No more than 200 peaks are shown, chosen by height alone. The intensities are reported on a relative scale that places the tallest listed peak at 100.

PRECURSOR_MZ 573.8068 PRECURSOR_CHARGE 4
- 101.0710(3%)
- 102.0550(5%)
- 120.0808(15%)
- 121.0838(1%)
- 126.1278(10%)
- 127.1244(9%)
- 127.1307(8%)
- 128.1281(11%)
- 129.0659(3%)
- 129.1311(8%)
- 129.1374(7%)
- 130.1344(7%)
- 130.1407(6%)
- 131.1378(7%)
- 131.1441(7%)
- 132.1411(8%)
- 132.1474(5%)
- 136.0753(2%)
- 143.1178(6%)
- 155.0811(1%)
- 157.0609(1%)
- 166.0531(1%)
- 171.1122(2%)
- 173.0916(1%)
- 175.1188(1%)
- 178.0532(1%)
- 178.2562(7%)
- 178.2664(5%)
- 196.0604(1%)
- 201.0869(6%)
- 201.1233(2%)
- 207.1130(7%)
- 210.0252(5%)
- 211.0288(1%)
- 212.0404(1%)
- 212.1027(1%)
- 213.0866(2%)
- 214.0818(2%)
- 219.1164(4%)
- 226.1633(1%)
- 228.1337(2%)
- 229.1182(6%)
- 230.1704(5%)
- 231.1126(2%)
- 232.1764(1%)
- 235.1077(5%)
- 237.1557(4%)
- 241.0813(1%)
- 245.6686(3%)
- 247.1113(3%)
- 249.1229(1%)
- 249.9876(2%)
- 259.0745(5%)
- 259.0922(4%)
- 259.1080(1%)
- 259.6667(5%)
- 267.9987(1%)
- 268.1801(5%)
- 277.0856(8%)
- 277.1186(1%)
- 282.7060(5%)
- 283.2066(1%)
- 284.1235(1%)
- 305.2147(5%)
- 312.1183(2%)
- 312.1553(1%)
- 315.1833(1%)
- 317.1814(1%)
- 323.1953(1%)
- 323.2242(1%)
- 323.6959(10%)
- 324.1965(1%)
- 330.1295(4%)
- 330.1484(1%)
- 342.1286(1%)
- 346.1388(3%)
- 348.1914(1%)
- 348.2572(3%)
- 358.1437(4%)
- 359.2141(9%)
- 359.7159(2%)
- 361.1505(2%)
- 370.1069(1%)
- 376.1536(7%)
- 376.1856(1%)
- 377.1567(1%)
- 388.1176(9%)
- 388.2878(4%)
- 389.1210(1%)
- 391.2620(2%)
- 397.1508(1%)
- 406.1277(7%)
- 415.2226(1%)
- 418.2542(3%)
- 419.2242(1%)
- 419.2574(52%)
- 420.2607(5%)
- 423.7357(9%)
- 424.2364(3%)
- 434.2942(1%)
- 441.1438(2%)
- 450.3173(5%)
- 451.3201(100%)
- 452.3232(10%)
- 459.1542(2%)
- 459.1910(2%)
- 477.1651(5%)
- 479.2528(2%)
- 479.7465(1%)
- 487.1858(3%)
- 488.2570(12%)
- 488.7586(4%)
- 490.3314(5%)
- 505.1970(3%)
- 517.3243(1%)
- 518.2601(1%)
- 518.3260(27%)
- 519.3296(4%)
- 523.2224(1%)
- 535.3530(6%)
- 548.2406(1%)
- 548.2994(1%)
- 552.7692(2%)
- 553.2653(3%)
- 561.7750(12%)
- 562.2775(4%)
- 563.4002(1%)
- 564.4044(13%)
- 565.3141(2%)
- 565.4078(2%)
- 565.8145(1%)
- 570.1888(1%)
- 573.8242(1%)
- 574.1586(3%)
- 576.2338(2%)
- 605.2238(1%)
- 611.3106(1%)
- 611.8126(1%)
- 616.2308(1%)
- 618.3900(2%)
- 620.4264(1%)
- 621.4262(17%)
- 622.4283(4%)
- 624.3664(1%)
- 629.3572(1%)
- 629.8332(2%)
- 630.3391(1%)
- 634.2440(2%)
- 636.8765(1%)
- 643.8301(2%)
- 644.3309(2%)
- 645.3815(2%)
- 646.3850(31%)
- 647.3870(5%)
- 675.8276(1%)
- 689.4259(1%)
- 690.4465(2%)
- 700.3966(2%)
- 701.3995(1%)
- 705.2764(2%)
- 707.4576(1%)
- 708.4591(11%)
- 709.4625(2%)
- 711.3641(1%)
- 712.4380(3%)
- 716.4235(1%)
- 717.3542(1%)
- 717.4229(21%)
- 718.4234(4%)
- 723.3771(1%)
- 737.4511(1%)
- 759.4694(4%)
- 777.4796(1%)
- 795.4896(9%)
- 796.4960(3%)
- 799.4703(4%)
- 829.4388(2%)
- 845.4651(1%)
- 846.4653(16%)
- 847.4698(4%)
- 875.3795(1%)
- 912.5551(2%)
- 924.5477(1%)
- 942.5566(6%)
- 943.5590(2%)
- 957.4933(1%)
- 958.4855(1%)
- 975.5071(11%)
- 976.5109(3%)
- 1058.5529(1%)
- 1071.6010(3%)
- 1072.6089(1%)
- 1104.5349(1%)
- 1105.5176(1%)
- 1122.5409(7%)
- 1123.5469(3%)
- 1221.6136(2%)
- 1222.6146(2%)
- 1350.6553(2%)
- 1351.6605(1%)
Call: (tmtpro)-NVQAEEM(ox)VEFSSGLK(tmtpro)
Est. probability: 99%
Modifications: a TMTpro tag on the N-terminus, oxidation on M7 and a TMTpro tag on K15
Elemental formula: C87[13C]14H164N20[15N]4O33S
Mass error: +0.7 ppm
Matched intensity: 73%
Bond coverage: 14 of 14
Protein's organism: Mus musculus
Neutral mass: 2291.198 Da
What each peak is: 451.3201 [y1+], 419.2574 [b1+], 646.3850 [b3+], 518.3260 [b2+], 717.4229 [b4+], 621.4262 [y3+], 846.4653 [b5+], 120.0808 [immonium F], 564.4044 [y2+], 708.4591 [y4+], 975.5071 [b6+], 128.1281 [reporter], 126.1278 [reporter], 452.3232 [y1+ isotope], 388.1176 [internal-EEM(ox)-H2O], 795.4896 [y5+], 127.1244 [reporter], 127.1307 [reporter], 277.0856 [internal-EM(ox)], 132.1411 [reporter], 129.1311 [reporter], 131.1441 [reporter], 207.1130 [internal-FS-CO], 131.1378 [reporter], 129.1374 [reporter], 1122.5409 [b7+], 376.1536 [internal-EM(ox)V], 130.1344 [reporter], 406.1277 [internal-EEM(ox)], 201.0869 [internal-AE], 130.1407 [reporter], 143.1178 [internal-GL-CO], 942.5566 [y6+], 229.1182 [internal-VE], 132.1474 [reporter], 102.0550 [immonium E], 305.2147 [cleaved tag], 259.0745 [internal-EM(ox)-H2O], 490.3314 [a2+], 282.7060 [y2++], 235.1077 [internal-FS], 647.3870 [b3+ isotope], 420.2607 [b1+ isotope], 477.1651 [internal-AEEM(ox)], 219.1164 [internal-M(ox)V-CO], 847.4698 [b5+ isotope], 718.4234 [b4+ isotope], 519.3296 [b2+ isotope], 330.1295 [internal-AEE], 259.0922 [internal-EE], 622.4283 [y3+ isotope], 358.1437 [internal-EM(ox)V-H2O], 976.5109 [b6+ isotope], 101.0710 [immonium Q], 1071.6010 [y7+], 505.1970 [internal-EEM(ox)V], 796.4960 [y5+ isotope], 247.1113 [internal-M(ox)V], 1123.5469 [b7+ isotope], 201.1233 [internal-VE-CO], 700.3966 [b4-NH3+], 565.4078 [y2+ isotope], 943.5590 [y6+ isotope], 709.4625 [y4+ isotope], 690.4465 [y4-H2O+], 391.2620 [a1+], 618.3900 [a3+], 171.1122 [internal-GL], 228.1337 [internal-VQ], 1221.6136 [b8+], 312.1183 [internal-AEE-H2O], 1222.6146 [b8+ isotope], 1350.6553 [b9+], 829.4388 [b5-NH3+], 259.1080 [internal-EF-H2O], 376.1856 [internal-VEF], 377.1567 [internal-EM(ox)V isotope], 1104.5349 [b7-H2O+], 1105.5176 [b7-NH3+], 249.1229 [internal-EF-CO], 1072.6089 [y7+ isotope], 121.0838 [immonium F isotope], 689.4259 [a4+], 283.2066 [y2++ isotope], 173.0916 [internal-AE-CO], 629.3572 [b3-NH3+], 1351.6605 [b9+ isotope], 924.5477 [y6-H2O+], 777.4796 [y5-H2O+], 389.1210 [internal-EEM(ox)-H2O isotope], 958.4855 [b6-NH3+], 241.0813 [internal-EE-H2O], 434.2942 [y1-NH3+], 957.4933 [b6-H2O+], 523.2224 [internal-M(ox)VEF], 277.1186 [internal-EF], 226.1633 [y1++], 701.3995 [b4-NH3+ isotope]

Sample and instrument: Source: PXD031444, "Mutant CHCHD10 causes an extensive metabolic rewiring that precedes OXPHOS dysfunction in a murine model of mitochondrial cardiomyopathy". Sample origin: Mus musculus. Experimental condition: material: heart. Protease used: trypsin. Spectra were recorded on Orbitrap Fusion Lumos using HCD fragmentation.